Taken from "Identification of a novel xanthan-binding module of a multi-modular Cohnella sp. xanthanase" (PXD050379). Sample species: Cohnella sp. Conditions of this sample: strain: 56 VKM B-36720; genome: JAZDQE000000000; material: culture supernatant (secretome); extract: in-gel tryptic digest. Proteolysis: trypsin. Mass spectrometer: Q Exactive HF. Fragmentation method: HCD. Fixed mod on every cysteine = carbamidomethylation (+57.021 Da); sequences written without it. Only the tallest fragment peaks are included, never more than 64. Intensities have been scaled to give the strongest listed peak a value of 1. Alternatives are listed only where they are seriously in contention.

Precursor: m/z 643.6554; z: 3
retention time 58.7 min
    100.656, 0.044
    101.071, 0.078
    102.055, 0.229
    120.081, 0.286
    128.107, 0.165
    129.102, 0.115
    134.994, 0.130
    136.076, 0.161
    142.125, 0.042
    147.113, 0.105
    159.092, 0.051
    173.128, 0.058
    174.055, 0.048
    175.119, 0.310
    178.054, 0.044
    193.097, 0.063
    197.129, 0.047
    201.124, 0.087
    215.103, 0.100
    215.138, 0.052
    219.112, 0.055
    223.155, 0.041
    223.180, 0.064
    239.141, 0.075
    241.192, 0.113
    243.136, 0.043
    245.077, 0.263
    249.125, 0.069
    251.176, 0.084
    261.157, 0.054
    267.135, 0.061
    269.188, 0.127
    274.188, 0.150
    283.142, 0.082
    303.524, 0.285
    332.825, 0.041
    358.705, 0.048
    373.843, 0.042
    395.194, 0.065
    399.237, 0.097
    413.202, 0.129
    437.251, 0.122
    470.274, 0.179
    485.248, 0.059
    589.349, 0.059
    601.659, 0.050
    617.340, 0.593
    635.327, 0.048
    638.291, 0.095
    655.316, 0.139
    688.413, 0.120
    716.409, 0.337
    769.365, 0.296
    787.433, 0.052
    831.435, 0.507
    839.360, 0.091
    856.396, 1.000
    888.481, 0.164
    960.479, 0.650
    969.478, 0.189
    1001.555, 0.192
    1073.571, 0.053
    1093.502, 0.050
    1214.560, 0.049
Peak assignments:
| m/z | ion |
|---|---|
| 175.119 | y1 |
| 274.188 | y2 |
| 437.251 | y3 |
| 655.316 | y4 |
| 769.365 | y5 |
| 856.396 | y6 |
| 969.478 | y7 |
| 485.248 | y7++ |
| 399.237 | b3 |
| 470.274 | b4 |
| 617.340 | b5 |
| 716.409 | b6 |
| 358.705 | b6++ |
| 831.435 | b7 |
| 960.479 | b8 |
| 1073.571 | b9 |
| 638.291 | y4-NH3 |
| 839.360 | y6-NH3 |
| 589.349 | a5 |
| 688.413 | a6 |
| 173.128 | internal LS-CO |
| 201.124 | internal LS |
| 215.103 | internal VD |
| 215.138 | internal IE-CO |
| 219.112 | internal AF |
| 243.136 | internal IE |
| 245.077 | internal DE |
| 102.055 | imm E |
| 120.081 | imm F |
| 136.076 | imm Y |
| 159.092 | imm W |
Peptide call: RIEAFVDELSNW[Dioxidation]YVR
Assignment confidence: fairly high, 90%
Modifications: dioxidation on W12
Elemental formula: C87H129N23O27
Theoretical neutral mass: 1927.9428 Da
Mass error: +0.8 ppm
Source protein: Isoleucine--tRNA ligase (ileS, A0ABT6TJS1)
Neutral mass: 1927.944 Da
Order not shown by the fragments: R1-E3